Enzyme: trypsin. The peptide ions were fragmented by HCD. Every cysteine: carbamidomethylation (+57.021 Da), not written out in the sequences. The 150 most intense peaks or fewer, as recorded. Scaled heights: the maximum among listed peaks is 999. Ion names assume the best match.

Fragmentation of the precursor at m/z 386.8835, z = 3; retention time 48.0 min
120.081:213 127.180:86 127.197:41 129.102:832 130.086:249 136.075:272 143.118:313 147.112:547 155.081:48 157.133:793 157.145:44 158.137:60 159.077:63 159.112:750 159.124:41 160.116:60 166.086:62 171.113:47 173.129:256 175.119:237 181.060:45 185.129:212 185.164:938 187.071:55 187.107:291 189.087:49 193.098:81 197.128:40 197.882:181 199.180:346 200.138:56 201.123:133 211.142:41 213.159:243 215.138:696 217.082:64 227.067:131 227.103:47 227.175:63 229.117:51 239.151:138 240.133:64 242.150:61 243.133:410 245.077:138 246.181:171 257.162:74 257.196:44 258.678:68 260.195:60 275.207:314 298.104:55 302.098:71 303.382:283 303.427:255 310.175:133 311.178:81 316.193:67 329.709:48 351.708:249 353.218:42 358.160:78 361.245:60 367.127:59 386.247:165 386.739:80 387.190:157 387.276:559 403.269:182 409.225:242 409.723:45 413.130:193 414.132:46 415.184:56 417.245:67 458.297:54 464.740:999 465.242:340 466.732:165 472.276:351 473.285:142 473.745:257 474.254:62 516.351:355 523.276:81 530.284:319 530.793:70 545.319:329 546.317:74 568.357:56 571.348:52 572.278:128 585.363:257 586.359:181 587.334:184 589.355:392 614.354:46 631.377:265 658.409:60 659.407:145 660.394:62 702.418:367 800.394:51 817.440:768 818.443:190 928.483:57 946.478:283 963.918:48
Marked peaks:
* 129.102 = y1-H2O
* 130.086 = y1-NH3
* 147.112 = y1
* 185.164 = a2
* 213.159 = b2
* 257.196 = y2-H2O
* 258.678 = y4++
* 275.207 = y2
* 302.098 = internal DAD
* 316.193 = y5++
* 351.708 = y6++
* 358.160 = internal LED
* 403.269 = y3
* 409.225 = y7++
* 409.723 = y7++ 13C
* 415.184 = internal DADL
* 464.740 = y8-H2O++
* 465.242 = y8-H2O++ 13C
* 473.745 = y8++
* 516.351 = y4
* 530.284 = y9++
* 614.354 = y5-NH3
* 631.377 = y5
* 702.418 = y6
* 817.440 = y7
* 818.443 = y7 13C
* 928.483 = y8-H2O
* 946.478 = y8
Candidate peptides:
* VLEDADLQKK	99%
Chemical formula: C50H87N13O18
Matched intensity: 41%
Backbone bonds with an ion: 9 of 9
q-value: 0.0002
Order not shown by the fragments: none